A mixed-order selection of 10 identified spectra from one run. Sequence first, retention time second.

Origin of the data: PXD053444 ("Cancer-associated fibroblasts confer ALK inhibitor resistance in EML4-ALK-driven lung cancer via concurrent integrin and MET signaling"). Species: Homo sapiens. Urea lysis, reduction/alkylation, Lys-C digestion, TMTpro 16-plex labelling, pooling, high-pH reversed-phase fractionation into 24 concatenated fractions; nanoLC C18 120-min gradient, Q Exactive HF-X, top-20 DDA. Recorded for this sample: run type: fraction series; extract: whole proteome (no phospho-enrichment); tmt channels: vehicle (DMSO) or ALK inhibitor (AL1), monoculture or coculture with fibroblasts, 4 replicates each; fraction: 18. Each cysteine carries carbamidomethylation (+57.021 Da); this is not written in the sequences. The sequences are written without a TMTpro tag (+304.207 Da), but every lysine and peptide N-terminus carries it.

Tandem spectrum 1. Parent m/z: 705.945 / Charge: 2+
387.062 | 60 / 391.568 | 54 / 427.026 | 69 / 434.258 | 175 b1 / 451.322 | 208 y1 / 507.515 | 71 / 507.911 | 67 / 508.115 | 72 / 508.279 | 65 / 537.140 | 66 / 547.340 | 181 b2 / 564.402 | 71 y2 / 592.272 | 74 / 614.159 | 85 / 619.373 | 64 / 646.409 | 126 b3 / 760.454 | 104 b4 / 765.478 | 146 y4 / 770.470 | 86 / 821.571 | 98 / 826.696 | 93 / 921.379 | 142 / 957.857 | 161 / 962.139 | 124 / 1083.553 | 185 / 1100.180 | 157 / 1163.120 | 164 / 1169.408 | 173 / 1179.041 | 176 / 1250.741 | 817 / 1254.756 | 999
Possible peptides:
  EIVNSLK (99%)
RT (min): 50.2

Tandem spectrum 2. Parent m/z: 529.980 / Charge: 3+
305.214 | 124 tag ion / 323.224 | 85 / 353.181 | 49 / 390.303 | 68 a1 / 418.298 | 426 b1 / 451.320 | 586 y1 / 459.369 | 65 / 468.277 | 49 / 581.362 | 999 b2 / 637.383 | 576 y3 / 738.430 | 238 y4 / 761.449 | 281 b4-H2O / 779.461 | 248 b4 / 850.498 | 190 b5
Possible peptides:
  IYPTATGEK (99%)
RT (min): 46.1

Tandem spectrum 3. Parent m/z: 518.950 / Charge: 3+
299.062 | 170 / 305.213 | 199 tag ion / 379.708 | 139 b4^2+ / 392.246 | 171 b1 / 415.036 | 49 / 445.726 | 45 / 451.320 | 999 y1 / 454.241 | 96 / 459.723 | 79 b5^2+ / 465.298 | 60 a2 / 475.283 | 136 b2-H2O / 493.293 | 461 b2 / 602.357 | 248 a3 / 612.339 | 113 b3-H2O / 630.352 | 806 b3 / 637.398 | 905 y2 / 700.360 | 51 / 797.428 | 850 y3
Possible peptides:
  STHQCWK (99%)
RT (min): 31.6

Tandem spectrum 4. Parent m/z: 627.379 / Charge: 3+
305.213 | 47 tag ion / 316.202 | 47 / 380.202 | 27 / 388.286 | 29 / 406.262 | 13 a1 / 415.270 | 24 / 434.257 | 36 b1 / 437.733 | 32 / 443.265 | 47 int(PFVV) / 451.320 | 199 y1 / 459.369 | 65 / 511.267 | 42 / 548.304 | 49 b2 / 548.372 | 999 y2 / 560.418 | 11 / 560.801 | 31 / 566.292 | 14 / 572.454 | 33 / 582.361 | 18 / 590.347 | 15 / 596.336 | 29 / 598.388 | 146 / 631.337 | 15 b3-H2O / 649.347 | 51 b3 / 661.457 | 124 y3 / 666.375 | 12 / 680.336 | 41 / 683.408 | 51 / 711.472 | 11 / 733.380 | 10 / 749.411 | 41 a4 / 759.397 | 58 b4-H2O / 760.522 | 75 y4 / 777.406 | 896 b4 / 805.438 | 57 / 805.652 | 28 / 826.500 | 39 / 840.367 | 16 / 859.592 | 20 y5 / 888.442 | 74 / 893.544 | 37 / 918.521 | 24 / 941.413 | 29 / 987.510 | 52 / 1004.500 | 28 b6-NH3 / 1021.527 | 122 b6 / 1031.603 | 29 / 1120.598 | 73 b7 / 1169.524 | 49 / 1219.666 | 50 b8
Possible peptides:
  ENTQPFVVLPK (99%)
RT (min): 60.4

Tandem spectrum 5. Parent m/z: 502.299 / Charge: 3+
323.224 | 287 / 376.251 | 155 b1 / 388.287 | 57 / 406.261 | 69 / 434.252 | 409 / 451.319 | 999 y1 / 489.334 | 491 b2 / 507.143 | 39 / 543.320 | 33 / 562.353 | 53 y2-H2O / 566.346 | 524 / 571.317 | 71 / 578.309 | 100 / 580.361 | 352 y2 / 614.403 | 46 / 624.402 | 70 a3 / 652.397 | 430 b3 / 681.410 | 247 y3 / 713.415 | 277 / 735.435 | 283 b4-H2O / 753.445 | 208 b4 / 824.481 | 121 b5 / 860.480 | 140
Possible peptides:
  ALYTATEK (99%)
RT (min): 45.5

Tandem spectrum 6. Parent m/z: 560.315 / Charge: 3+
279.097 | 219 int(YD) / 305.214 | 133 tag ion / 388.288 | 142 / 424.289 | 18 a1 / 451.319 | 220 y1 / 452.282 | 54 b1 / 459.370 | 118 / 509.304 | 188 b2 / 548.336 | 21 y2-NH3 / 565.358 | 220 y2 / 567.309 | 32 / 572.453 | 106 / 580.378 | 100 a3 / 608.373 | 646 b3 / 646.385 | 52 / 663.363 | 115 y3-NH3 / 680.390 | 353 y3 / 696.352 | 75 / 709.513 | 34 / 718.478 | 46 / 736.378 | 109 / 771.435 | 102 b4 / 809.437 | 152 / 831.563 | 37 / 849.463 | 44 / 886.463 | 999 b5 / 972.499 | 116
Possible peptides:
  FGVYDIDNK (99%)
RT (min): 59.4

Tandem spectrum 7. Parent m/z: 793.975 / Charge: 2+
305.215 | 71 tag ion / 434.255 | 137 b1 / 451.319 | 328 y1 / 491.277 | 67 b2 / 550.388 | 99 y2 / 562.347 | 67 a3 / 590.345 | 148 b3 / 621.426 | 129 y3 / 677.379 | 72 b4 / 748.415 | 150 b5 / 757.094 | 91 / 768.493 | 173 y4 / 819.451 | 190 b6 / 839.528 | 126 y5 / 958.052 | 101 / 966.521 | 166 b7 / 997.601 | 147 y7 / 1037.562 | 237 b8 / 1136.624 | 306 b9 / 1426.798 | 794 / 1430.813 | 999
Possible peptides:
  EGVSAAFAVK (99%)
RT (min): 53.7

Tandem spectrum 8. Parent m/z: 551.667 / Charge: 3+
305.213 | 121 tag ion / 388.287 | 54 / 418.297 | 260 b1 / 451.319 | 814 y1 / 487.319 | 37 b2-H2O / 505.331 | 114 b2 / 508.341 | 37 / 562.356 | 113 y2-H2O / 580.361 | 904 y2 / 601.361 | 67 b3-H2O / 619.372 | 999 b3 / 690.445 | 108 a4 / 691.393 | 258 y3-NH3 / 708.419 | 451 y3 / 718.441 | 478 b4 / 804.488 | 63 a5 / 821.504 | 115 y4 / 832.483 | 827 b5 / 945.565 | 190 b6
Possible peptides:
  LSNVNLQEK (99%)
RT (min): 49.5

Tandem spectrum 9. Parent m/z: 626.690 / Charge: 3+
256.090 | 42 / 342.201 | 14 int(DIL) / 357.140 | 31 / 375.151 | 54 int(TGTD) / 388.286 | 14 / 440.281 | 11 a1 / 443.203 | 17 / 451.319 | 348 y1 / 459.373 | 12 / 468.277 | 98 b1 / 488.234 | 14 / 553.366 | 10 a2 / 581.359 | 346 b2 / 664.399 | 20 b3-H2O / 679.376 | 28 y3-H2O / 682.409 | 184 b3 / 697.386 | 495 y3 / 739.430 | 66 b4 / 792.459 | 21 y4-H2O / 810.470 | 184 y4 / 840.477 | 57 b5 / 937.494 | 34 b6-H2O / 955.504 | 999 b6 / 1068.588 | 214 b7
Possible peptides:
  YITGTDILDMK (99%)
RT (min): 68.6

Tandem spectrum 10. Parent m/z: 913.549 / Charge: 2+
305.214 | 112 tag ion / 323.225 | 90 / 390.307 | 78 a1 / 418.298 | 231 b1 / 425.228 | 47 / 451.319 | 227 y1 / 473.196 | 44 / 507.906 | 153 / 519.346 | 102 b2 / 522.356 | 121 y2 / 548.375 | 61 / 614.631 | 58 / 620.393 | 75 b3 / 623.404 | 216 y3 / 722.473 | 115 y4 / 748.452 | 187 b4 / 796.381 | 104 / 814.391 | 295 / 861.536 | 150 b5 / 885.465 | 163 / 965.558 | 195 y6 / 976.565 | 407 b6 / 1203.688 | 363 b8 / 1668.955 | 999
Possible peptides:
  ITTQLDQVTAK (99%)
RT (min): 55.1